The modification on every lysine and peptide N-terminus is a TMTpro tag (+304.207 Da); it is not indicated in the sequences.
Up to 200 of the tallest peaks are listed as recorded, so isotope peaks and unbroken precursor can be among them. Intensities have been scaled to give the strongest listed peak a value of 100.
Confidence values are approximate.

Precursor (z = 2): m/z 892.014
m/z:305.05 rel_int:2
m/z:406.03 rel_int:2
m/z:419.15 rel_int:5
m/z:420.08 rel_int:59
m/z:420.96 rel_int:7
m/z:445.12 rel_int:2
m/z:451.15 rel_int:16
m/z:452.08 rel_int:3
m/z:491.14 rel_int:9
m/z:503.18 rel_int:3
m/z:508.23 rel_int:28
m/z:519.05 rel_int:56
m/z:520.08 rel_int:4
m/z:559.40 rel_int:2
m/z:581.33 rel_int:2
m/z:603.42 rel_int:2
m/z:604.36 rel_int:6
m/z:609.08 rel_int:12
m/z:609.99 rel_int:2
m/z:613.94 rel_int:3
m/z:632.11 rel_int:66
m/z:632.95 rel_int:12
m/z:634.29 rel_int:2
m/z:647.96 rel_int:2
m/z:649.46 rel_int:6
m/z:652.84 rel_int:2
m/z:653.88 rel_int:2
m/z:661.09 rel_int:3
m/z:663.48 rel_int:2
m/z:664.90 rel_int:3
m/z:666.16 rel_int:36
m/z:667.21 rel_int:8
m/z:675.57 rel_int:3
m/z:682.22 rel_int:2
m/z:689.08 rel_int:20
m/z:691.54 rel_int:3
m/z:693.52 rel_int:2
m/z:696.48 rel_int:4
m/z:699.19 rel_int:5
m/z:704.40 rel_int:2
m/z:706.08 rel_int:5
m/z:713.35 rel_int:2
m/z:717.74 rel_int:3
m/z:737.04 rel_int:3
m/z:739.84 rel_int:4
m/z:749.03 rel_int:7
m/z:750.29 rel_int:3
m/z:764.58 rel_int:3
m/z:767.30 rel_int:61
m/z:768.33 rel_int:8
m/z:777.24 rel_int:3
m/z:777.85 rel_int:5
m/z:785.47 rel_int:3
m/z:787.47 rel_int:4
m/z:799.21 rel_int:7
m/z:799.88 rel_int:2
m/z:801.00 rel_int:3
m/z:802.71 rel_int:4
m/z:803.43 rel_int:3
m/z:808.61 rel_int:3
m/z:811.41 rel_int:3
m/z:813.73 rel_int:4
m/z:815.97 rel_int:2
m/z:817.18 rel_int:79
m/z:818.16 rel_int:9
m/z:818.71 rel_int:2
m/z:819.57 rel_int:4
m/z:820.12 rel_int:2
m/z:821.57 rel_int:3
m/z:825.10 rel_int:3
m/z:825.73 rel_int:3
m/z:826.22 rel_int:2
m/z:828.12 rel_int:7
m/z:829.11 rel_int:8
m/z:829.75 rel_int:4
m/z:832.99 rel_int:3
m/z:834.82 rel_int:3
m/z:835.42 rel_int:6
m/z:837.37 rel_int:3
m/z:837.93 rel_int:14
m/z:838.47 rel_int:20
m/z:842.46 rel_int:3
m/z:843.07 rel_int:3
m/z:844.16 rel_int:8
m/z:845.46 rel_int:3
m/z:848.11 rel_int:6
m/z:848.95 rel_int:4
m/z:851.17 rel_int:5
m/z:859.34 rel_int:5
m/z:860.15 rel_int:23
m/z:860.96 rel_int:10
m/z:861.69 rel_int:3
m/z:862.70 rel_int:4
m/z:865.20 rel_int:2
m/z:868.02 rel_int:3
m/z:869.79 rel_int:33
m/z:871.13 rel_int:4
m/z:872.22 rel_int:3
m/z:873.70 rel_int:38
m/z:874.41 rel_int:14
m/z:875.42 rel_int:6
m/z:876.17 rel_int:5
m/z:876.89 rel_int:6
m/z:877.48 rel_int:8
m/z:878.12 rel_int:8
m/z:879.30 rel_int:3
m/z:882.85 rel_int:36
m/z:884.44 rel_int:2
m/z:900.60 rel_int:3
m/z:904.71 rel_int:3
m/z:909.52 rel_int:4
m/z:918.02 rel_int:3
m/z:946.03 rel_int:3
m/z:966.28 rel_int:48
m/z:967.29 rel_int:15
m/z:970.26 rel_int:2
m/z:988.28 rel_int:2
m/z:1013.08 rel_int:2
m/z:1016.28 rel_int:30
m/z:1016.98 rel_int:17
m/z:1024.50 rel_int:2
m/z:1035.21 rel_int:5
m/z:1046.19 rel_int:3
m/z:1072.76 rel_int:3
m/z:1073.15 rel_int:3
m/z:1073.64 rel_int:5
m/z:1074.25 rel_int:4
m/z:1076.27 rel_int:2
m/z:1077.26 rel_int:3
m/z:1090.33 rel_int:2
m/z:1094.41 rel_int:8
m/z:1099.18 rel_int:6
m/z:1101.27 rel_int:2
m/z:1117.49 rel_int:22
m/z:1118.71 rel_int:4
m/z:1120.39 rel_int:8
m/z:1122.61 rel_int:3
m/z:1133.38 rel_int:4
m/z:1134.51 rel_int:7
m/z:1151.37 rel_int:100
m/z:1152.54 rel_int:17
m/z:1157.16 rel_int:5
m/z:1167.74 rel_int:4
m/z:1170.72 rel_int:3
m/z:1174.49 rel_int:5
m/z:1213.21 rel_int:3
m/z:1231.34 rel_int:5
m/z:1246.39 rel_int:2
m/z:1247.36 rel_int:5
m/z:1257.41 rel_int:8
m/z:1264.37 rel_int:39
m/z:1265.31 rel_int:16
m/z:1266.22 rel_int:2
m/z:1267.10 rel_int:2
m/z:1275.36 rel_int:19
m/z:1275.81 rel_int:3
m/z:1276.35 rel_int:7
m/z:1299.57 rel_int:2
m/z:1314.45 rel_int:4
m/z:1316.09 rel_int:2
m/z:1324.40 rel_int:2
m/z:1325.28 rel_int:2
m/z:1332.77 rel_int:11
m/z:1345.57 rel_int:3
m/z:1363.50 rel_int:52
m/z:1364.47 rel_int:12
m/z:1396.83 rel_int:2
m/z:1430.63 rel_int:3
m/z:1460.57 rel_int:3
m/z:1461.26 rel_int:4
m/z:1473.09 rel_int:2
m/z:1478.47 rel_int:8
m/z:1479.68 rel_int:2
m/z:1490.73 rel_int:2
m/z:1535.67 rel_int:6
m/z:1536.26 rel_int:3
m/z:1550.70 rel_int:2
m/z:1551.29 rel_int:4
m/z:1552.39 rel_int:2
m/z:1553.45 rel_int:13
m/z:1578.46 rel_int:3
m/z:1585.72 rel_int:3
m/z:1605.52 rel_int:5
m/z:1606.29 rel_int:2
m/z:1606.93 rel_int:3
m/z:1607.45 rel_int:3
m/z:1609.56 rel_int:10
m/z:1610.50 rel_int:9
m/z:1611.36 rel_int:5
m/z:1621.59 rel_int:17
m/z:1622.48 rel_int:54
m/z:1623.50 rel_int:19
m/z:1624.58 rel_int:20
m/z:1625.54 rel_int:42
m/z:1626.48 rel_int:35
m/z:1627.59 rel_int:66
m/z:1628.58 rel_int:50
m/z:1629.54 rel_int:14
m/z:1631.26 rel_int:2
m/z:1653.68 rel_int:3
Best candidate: DVIGQAQTGTGK
How sure: confident
Also possible: nothing close
PTMs: only the fixed ones
Chemical formula: C64[13C]14H133N17[15N]4O25
Matched intensity: 48%
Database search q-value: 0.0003
Observed mass: 1782.013 Da
Stretches of unproven order: A6-Q7
Ions assigned: 1151.37 = y9; 817.18 = b5; 632.11 = b3; 767.30 = y5; 420.08 = b1; 519.05 = b2; 1363.50 = y11; 966.28 = y7; 1264.37 = y10; 882.85 = parent-H2O++; 666.16 = y4; 1016.28 = b7; 508.23 = y2; 1117.49 = b8; 689.08 = b4; 1275.36 = b10; 1152.54 = y9 isotope; 1265.31 = y10 isotope; 451.15 = y1; 967.29 = y7 isotope; 609.08 = y3; 1364.47 = y11 isotope; 632.95 = b3 isotope; 491.14 = a2 or y2-NH3; 818.16 = b5 isotope; 768.33 = y5 isotope; 667.21 = y4 isotope; 1257.41 = b10-H2O; 1094.41 = y8; 420.96 = b1 isotope; 799.21 = b5-H2O; 1133.38 = y9-H2O; 1314.45 = b11-H2O; 520.08 = b2 isotope; 452.08 = y1 isotope; 1345.57 = y11-H2O; 609.99 = y3 isotope; 1076.27 = y8-H2O

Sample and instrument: The material is from Bacillus phage SPO1. Infected lysate plus ligand (200 µM) heated 48–58 °C; soluble fraction reduced, alkylated, precipitated, trypsin/LysC digested, TMTpro 16-plex labelled, pooled, high-pH fractionated (6); Orbitrap Eclipse with FAIMS, 180-min nanoLC, SPS-MS3 quantification. Sample conditions: material: phage-infected cell lysate; extract: soluble protein after heat treatment (PISA); multiplexed conditions: buffer control, 3′3′-cGAMP 200 µM, 3′3′-cGG 200 µM; heat gradient 48–58 °C. Digest: trypsin. Recorded with CID fragmentation (instrument: Orbitrap Eclipse). The fragment scans are low resolution (about ±0.5 m/z).